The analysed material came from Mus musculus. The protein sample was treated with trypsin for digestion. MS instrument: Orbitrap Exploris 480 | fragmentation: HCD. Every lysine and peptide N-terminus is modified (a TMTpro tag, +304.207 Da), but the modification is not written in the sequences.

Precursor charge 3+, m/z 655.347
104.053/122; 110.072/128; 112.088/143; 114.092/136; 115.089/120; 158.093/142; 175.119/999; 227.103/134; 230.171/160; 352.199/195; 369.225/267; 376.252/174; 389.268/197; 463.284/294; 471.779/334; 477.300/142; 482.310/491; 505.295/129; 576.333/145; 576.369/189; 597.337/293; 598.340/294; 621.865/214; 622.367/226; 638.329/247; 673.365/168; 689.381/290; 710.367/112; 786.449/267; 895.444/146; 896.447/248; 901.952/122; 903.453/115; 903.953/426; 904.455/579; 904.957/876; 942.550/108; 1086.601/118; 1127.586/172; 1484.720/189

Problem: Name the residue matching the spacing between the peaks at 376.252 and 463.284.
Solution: The difference is 87.032, which corresponds to serine (S), residue mass 87.032.

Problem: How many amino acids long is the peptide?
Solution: A total of 14 residues.

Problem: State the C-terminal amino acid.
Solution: R = arginine.

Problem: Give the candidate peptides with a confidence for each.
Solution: ASPEMSDRIQQLER (high, 99%)

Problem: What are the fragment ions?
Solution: y1+ (175.119), y7++ (471.779), b2+ (463.284), b4+ (689.381), y6+ (786.449), y10++ (638.329), y12-NH3+ (1484.720), b1+ (376.252), y9-NH3+ (1127.586), y5+ (673.365), immonium R-NH3 (112.088), y1-NH3+ (158.093), immonium M (104.053), b10++ (710.367), y7+ (942.550)

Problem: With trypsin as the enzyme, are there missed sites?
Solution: 1 in total, after R8.

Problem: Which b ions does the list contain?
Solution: b1, b2, b4 and b10.